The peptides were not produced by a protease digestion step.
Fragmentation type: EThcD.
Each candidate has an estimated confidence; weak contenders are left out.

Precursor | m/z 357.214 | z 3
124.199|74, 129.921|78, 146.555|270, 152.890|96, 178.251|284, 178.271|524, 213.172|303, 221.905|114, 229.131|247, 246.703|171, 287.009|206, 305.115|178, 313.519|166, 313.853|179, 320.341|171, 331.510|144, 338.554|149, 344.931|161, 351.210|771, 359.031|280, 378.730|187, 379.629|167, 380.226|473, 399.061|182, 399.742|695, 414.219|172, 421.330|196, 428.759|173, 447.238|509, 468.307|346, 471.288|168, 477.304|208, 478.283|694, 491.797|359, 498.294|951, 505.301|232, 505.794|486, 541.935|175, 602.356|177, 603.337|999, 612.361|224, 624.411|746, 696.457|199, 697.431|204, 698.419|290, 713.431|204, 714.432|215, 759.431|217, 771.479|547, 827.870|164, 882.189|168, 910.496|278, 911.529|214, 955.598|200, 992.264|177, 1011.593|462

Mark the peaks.
m/z 603.337: c5
m/z 351.210: precursor-H2O+++
m/z 624.411: z5
m/z 478.283: c8++
m/z 771.479: z6
m/z 447.238: c4
m/z 380.226: c6++
m/z 468.307: z4
m/z 759.431: c6
m/z 471.288: y8++

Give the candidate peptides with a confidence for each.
{"QPGFRRVPL": "99%"}

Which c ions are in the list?
c4, c5, c6 and c8.

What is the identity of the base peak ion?
The peak at m/z 603.337 belongs to c5, i.e. the first 5 residues (QPGFR), charge 1+.